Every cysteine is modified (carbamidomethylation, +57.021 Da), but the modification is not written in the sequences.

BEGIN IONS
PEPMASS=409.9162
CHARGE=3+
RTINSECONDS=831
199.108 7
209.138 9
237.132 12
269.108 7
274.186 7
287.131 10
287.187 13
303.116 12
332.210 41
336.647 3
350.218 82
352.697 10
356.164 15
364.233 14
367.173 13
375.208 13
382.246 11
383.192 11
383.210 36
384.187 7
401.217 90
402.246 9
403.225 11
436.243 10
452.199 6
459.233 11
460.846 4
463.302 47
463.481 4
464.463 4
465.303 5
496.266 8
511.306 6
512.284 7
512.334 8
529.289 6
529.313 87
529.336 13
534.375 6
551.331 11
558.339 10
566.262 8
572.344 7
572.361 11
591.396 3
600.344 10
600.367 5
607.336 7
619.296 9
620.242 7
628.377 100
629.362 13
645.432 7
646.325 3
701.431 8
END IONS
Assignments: 209.138: a2; 237.132: b2; 287.131: y2-NH3; 332.210: b3-H2O; 350.218: b3; 364.233: int(LLH); 383.210: y3-H2O; 384.187: y3-NH3; 401.217: y3; 463.302: b4; 511.306: y4-H2O; 512.284: y4-NH3; 529.313: y4; 600.367: b5; 628.377: y5
Candidate peptides:
* HVLLHVKPER: 99%
Mass error: +1.6 ppm
Share of listed intensity explained: 62%
Cleavages seen: 6 of 9
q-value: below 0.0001
Species: Caulobacter vibrioides
Order not fixed by the main ion series: H1-V2, P8-R10

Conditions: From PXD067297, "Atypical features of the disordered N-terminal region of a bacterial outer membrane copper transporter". In terms of species, the sample is from Caulobacter vibrioides NA1000. Sample details: strain: NA1000; medium: PYE. Protein digestion was performed with trypsin. Spectra were acquired on timsTOF Pro.